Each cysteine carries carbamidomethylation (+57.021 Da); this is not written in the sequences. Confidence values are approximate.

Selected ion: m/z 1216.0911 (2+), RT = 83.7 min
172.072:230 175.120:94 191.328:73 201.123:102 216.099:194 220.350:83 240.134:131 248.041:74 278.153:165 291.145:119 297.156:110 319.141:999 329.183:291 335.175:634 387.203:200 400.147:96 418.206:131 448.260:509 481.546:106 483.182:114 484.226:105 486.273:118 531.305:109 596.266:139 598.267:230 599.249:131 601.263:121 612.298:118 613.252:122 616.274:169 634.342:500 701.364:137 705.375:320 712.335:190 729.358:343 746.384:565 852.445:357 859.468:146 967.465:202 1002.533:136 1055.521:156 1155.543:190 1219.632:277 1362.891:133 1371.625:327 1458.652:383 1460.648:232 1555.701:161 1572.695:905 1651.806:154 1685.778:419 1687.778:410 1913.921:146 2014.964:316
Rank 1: NGFVTNLINSSETSDFAWIGMK
Conf.: 99%
Other contenders: none in contention
Mods: none
Explained intensity: 63%
Cleavages seen: 15 of 21
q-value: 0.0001
Fragment annotation:
172.072 230 b2
175.120 94 unassigned
191.328 73 unassigned
201.123 102 VT internal
216.099 194 TN internal
220.350 83 unassigned
240.134 131 unassigned
248.041 74 unassigned
278.153 165 y2
291.145 119 a3
297.156 110 unassigned
319.141 999 b3
329.183 291 TNL internal
335.175 634 y3
387.203 200 unassigned
400.147 96 unassigned
418.206 131 b4
448.260 509 y4
481.546 106 unassigned
483.182 114 unassigned
484.226 105 unassigned
486.273 118 unassigned
531.305 109 unassigned
596.266 139 unassigned
598.267 230 unassigned
599.249 131 unassigned
601.263 121 unassigned
612.298 118 unassigned
613.252 122 unassigned
616.274 169 b6-NH3
634.342 500 y5
701.364 137 unassigned
705.375 320 y6
712.335 190 unassigned
729.358 343 b7-NH3
746.384 565 b7
852.445 357 y7
859.468 146 b8
967.465 202 y8
1002.533 136 unassigned
1055.521 156 unassigned
1155.543 190 y10
1219.632 277 unassigned
1362.891 133 unassigned
1371.625 327 y12
1458.652 383 y13
1460.648 232 unassigned
1555.701 161 unassigned
1572.695 905 y14
1651.806 154 unassigned
1685.778 419 y15
1687.778 410 unassigned
1913.921 146 unassigned
2014.964 316 unassigned

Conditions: Enzymatic digestion was performed using trypsin. Acquired with HCD fragmentation.